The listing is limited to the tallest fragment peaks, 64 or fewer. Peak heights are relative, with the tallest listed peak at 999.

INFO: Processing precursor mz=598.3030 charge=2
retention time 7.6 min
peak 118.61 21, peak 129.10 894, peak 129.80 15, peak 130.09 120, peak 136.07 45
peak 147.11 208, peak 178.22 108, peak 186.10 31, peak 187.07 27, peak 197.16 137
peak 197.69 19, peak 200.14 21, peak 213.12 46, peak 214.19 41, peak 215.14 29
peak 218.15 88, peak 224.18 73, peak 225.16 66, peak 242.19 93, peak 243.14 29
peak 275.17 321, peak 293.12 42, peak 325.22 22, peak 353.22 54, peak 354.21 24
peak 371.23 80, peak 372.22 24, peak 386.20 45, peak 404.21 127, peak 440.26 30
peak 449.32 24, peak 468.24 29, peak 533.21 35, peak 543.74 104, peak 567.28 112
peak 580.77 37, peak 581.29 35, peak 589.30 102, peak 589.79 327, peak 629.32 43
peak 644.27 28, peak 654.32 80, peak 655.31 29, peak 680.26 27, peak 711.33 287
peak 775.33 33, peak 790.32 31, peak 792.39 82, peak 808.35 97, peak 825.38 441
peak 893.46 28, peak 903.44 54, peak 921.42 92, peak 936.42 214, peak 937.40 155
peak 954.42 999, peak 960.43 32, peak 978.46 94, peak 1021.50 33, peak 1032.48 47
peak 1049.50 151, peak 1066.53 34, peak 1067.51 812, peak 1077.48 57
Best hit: KLENGSYEGAK 0.99
PTMs: none | Elemental formula: C51H82N14O19 | Share of listed intensity explained: 87% | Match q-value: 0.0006 | Precursor neutral mass: 1194.591 Da
Peaks accounted for:
  147.11 y1
  218.15 y2
  275.17 y3
  404.21 y4
  567.28 y5
  654.32 y6
  711.33 y7
  825.38 y8
  954.42 y9
  1067.51 y10
  242.19 b2
  371.23 b3
  629.32 b6
  792.39 b7
  921.42 b8
  978.46 b9
  1049.50 b10
  129.10 y1-H2O
  130.09 y1-NH3
  200.14 y2-H2O
  386.20 y4-H2O
  808.35 y8-NH3
  936.42 y9-H2O
  937.40 y9-NH3
  224.18 b2-H2O
  225.16 b2-NH3
  353.22 b3-H2O
  354.21 b3-NH3
  468.24 b4-NH3
  903.44 b8-H2O
  960.43 b9-H2O
  1032.48 b10-NH3
  214.19 a2
  1021.50 a10
  589.30 precursor-H2O++
  589.79 precursor-NH3++
  187.07 internal EG
  215.14 internal LE-CO
  243.14 internal LE
  136.07 Y immonium

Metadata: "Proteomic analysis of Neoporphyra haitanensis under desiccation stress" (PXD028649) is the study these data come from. Organism(s): Pyropia haitanensis. Sample conditions: material: thalli; treatment: hydrated (control). Enzyme: trypsin. Fragmentation: HCD; instrument: Orbitrap Fusion Lumos.